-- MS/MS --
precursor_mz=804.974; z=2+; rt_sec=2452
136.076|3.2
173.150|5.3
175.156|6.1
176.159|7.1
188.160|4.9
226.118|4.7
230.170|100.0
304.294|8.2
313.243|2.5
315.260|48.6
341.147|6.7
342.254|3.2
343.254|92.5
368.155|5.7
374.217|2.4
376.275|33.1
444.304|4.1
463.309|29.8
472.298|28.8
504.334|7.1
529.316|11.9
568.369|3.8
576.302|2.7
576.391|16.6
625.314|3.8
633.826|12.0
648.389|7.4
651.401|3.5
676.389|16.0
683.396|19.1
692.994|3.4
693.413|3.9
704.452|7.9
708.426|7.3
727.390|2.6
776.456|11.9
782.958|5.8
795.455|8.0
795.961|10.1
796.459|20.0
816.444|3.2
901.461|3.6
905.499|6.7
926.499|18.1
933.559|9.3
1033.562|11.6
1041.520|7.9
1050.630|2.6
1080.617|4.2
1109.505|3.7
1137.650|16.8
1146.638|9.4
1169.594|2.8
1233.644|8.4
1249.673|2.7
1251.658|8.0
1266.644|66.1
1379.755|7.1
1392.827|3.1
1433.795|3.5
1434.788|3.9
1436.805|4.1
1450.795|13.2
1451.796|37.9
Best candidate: [+229.1629]-LEGFQTQISK[+229.1629]
Posterior probability: 0.99
Mods: a TMT 6/10/11-plex tag on the N-terminus and a TMT 6/10/11-plex tag on K10
Matched intensity: 58%
Peak annotations: 376.28 is y1, 463.31 is y2, 576.39 is y3, 704.45 is y4, 933.56 is y6, 1080.62 is y7, 1137.65 is y8, 343.25 is b1, 472.30 is b2, 529.32 is b3, 676.39 is b4, 905.50 is b6, 1033.56 is b7, 1146.64 is b8, 1249.67 is y9-NH3, 315.26 is a1, 444.30 is a2, 648.39 is a4, 795.96 is precursor-H2O(2+), 796.46 is precursor-NH3(2+), 230.17 is whole tag
Probably co-isolated: [+229.1629]-LPQDMSGFQK[+229.1629] (2+), giving 504.33 is y2, 568.37 is b3, 651.40 is y3, 683.40 is b4, 708.43 is y4, 795.46 is y5, 901.46 is b6, 926.50 is y6, 1041.52 is y7, 1266.64 is y9

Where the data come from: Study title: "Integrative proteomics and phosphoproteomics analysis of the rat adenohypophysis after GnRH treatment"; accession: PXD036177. The sample was sourced from Rattus norvegicus. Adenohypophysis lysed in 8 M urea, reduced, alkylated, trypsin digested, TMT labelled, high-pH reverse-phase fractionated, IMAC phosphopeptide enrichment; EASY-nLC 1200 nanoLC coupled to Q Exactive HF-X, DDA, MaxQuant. The sample: material: adenohypophysis; multiplexed conditions: negative control and GnRH (gonadorelin) treated. Enzyme: trypsin. Method used for fragmentation: HCD.